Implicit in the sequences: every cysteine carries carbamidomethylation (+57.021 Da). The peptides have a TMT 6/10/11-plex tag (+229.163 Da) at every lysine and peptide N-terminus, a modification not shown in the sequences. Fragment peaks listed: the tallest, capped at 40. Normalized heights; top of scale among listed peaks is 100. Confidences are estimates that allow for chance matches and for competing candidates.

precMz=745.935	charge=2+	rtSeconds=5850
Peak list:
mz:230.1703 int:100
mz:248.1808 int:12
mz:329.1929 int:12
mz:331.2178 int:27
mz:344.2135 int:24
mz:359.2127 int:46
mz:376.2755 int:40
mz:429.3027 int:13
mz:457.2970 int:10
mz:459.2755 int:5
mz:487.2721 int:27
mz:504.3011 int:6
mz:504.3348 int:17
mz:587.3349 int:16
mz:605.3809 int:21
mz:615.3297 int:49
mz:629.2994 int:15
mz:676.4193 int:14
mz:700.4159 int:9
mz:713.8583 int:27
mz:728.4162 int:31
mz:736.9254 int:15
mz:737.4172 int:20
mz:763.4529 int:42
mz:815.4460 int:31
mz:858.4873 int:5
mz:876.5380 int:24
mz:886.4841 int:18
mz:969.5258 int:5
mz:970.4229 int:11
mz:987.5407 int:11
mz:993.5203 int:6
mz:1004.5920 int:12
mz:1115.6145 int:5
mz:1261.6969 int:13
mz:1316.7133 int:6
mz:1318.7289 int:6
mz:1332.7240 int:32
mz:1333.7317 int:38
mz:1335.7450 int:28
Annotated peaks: 376.28: y1 +K, 504.33: y2 +Q, 605.38: y3 +T, 676.42: y4 +A, 763.45: y5 +S, 876.54: y6 +L, 1004.59: y7 +Q, 359.21: b1 +E, 487.27: b2 +Q, 615.33: b3 +Q, 728.42: b4 +L, 815.45: b5 +S, 886.48: b6 +A, 987.54: b7 +T, 969.53: b7-H2O, 331.22: a1, 459.28: a2, 587.33: a3, 700.42: a4, 858.49: a6, 736.93: p-H2O++, 737.42: p-NH3++, 230.17: tag ion
Assignment: EQQLSATQK
Confidence: very high
Modified residues: only the fixed ones
Molecular formula: C58[13C]8H113N15[15N]2O21
Bond coverage: 8 of 8
Protein: Importin subunit alpha-5 (KPNA1, P52294)
Termini: one end was not made by the enzyme
Order not fixed by the main ion series: none

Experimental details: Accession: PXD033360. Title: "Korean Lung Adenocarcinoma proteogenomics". The sample comes from Homo sapiens. Recorded for this sample: material: lung tissue; clinical group: never-smoker lung adenocarcinoma without EGFR or ALK alteration; extract: tryptic peptides, high-pH reversed-phase fraction, global proteome; fraction: 8. Protease used: trypsin. The instrument was Q Exactive, and the fragmentation method was HCD.